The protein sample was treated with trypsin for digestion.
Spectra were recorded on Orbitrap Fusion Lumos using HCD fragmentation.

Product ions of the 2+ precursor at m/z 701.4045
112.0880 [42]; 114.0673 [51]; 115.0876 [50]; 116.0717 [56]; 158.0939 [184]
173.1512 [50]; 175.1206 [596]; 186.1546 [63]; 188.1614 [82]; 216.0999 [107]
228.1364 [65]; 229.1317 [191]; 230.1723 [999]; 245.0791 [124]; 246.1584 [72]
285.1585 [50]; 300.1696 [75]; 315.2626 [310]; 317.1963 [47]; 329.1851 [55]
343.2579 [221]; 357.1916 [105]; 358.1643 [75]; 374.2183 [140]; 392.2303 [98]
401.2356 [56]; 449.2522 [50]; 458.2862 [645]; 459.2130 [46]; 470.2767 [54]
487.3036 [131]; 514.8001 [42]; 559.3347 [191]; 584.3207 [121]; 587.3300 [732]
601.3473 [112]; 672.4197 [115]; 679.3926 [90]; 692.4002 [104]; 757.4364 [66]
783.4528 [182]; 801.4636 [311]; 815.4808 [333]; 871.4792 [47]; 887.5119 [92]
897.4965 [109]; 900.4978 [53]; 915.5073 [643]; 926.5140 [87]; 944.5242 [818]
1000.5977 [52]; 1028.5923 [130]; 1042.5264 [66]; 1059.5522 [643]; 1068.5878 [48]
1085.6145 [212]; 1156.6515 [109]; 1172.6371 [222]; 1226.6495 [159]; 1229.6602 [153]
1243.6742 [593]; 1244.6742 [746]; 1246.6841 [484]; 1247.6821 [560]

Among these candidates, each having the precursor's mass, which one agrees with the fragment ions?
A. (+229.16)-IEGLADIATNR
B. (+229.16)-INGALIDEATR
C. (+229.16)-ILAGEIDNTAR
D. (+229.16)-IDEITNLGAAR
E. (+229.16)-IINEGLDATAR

D fits best. Matched b and y ions: 3 for A, 3 for B, 5 for C, 17 for D and 5 for E.

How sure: 99%
Annotation:
112.09 imm(R-NH3)
158.09 y1-NH3
175.12 y1
216.10 TN internal
228.14 NL internal
229.13 y2-NH3
230.17 intact tag
245.08 DE internal
246.16 y2
285.16 NLG internal
300.17 y3-NH3
315.26 a1
317.20 y3
329.19 ITN internal
343.26 b1
357.19 y4-NH3
358.16 DEI internal
374.22 y4
458.29 b2
459.21 DEIT internal
470.28 y5-NH3
487.30 y5
559.33 a3
584.32 y6-NH3
587.33 b3
601.35 y6
692.40 p-H2O^2
783.45 b5-H2O
801.46 b5
815.48 y8
887.51 a6
897.50 b6-H2O
915.51 b6
926.51 y9-H2O
944.52 y9
1000.60 a7
1028.59 b7
1042.53 y10-NH3
1059.55 y10
1068.59 b8-NH3
1085.61 b8
1156.65 b9